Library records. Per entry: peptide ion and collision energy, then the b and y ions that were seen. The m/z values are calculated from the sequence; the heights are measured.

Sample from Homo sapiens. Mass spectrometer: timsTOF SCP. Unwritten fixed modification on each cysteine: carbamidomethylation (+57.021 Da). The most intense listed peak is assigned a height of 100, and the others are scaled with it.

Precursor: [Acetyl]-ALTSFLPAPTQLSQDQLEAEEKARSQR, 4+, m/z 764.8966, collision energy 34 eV
303.1775 38 y2
309.1775 34 y5^2+
328.1867 41 b3
373.2250 41 y6^2+
390.2096 20 y3
415.2187 40 b4
437.7463 65 y7^2+
502.2676 40 y8^2+
537.7861 35 y9^2+
562.2872 100 b5
617.3478 42 y5
675.3712 41 b6
722.8788 94 y12^2+
772.4240 51 b7
780.3923 43 y13^2+
887.9376 85 y15^2+
944.4796 31 y16^2+
1008.5089 19 y17^2+
1059.0327 53 y18^2+

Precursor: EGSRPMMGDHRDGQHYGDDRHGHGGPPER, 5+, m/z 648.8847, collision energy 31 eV
498.2671 65 y4
550.2788 49 y10^2+
607.7923 52 y11^2+
612.3100 37 y6
693.8165 10 y13^2+
749.3689 100 y7
775.3482 36 y14^2+
777.8304 36 b14^2+
961.3866 40 b9
1013.9158 48 b18^2+

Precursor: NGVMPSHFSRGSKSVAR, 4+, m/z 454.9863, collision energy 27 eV
271.1401 38 b3
345.2245 32 y3
352.7061 32 y7^2+
430.7567 47 y8^2+
432.2565 37 y4
474.2727 71 y9^2+
547.8069 95 y10^2+
560.3515 7 y5
616.3364 65 y11^2+
647.3835 35 y6
659.8524 53 y12^2+
704.4050 17 y7
708.3787 100 y13^2+

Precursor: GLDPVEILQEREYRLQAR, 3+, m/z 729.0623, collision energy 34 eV
286.1397 100 b3
383.1925 56 b4
403.7352 44 y6^2+
482.2609 33 b5
487.2987 41 y4
546.3071 41 y8^2+
611.3035 33 b6
674.8577 19 y10^2+
690.3619 35 b12^2+
724.3876 52 b7
731.3997 58 y11^2+
787.9417 87 y12^2+
806.4631 24 y6
849.9441 48 b14^2+
852.4630 28 y13^2+
901.9972 29 y14^2+
935.5057 27 y7
950.5236 82 y15^2+
970.5154 33 b16^2+
1006.0340 37 b17^2+
1008.0370 32 y16^2+
1064.5791 33 y17^2+

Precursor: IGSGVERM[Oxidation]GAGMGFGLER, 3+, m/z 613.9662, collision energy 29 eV
258.1448 54 b3
350.1928 48 b7^2+
414.2347 56 b5
474.2671 43 y4
487.7398 62 b10^2+
543.2773 47 b6
610.2816 67 b13^2+
621.3355 50 y5
649.3106 61 y12^2+
678.3569 100 y6
699.3784 45 b7
713.8319 78 y13^2+
763.3661 70 y14^2+
791.8769 20 y15^2+
809.3975 33 y7
835.3929 95 y16^2+
863.9036 69 y17^2+
866.4189 40 y8
937.4560 22 y9
994.4775 39 y10
1162.5343 35 b12

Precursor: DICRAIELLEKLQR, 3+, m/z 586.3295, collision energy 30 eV
229.1183 83 b2
303.1775 71 y2
393.7452 42 y6^2+
416.2616 47 y3
450.2873 100 y7^2+
486.2526 88 b8^2+
544.3566 45 y4
616.2872 50 b5
673.3992 43 y5
729.3712 30 b6
786.4832 57 y6
821.4771 41 y13^2+
858.4138 31 b7
899.5673 18 y7
971.4979 22 b8
1028.6099 47 y8

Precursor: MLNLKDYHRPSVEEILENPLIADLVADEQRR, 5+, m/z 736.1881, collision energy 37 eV
294.6642 51 y4^2+
359.1747 53 b3
437.2305 100 y7^2+
472.2588 9 b4
508.2551 43 b8^2+
586.3057 85 b9^2+
586.8046 45 y10^2+
588.3212 51 y4
600.3538 31 b5
643.3466 66 y11^2+
699.8886 65 y12^2+
715.3807 18 b6
727.8823 85 b12^2+
748.4150 32 y13^2+
774.3853 18 y6
792.4036 45 b13^2+
805.4365 46 y14^2+
856.9249 60 b14^2+
869.9578 79 y15^2+
873.4537 93 y7
913.4669 42 b15^2+
926.4998 50 y16^2+
1015.5030 71 b8
1034.5303 45 b17^2+
1196.6201 17 b20^2+

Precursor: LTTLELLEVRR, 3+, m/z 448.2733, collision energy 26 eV
215.1390 82 b2
457.7745 57 y7^2+
514.3166 100 y8^2+
559.3311 44 y4
564.8404 67 y9^2+
615.3643 81 y10^2+
785.4992 29 y6

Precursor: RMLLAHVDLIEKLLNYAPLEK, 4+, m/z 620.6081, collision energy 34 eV
201.1201 24 b3^2+
276.1554 29 y2
288.1489 30 b2
361.7101 40 b6^2+
411.2444 28 b7^2+
468.7578 22 b8^2+
486.2922 59 y4
514.3170 34 b4
525.2999 100 b9^2+
557.3293 22 y5
581.8419 43 b10^2+
585.3541 63 b5
594.8530 27 y10^2+
646.3632 38 b11^2+
710.4106 36 b12^2+
720.3926 22 y6
722.4130 33 b6
821.4814 22 b7
823.4948 19 b14^2+
834.4356 6 y7
936.5084 5 b8
947.5197 27 y8
1049.5924 10 b9

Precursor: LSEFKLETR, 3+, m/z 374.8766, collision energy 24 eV
276.1666 77 y2
397.2320 86 y6^2+
405.2092 76 y3
477.2344 27 b4
505.2693 100 y8^2+
518.2933 69 y4
646.3882 85 y5
793.4567 52 y6

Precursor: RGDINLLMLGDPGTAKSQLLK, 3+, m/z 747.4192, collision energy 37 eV
260.1969 5 y2
329.1568 22 b3
335.1876 31 b6^2+
391.7296 100 b7^2+
442.2408 15 b4
457.2498 21 b8^2+
473.2900 31 y9^2+
501.3395 14 y4
521.8164 82 y10^2+
542.3026 46 b10^2+
556.2838 62 b5
588.3715 40 y5
607.8406 17 y12^2+
664.3826 23 y13^2+
669.3679 48 b6
716.4665 33 y6
782.4519 31 b7
787.5036 26 y7
826.9431 24 b16^2+
888.5513 5 y8
913.4924 20 b8
945.5728 25 y9
991.0304 30 b19^2+
1042.6255 10 y10
1083.5979 5 b10
1198.6249 25 b11
1214.6740 4 y12
1327.7579 14 y13

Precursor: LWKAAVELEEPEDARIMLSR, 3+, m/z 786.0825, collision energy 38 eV
300.1707 15 b2
335.2078 21 b6^2+
388.2340 30 y6^2+
423.7525 100 y7^2+
428.2656 50 b3
499.3027 60 b4
506.2755 16 y4
570.3398 26 b5
585.3137 20 b10^2+
594.3137 39 y10^2+
619.3596 13 y5
633.8401 28 b11^2+
658.8350 50 y11^2+
669.4083 34 b6
723.3563 42 y12^2+
779.8983 38 y13^2+
798.4509 5 b7
844.4196 79 y14^2+
846.4978 28 y7
869.4440 13 b15^2+
893.9538 43 y15^2+
911.5349 19 b8
925.9860 29 b16^2+
929.4724 59 y16^2+
961.5248 15 y8
964.9910 30 y17^2+
1029.0385 19 y18^2+
1091.5643 17 b19^2+

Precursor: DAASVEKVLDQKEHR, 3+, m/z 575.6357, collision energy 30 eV
285.1613 89 y4^2+
312.1779 60 y2
345.1405 11 b4
349.1906 87 y5^2+
441.2205 64 y3
444.2089 41 b5
569.3154 45 y4
641.3491 62 y10^2+
690.8834 51 y11^2+
734.3994 100 y12^2+
769.9179 63 y13^2+
800.4149 37 b8
812.4009 32 y6
925.4850 40 y7
1024.5535 57 y8
1281.6909 9 y10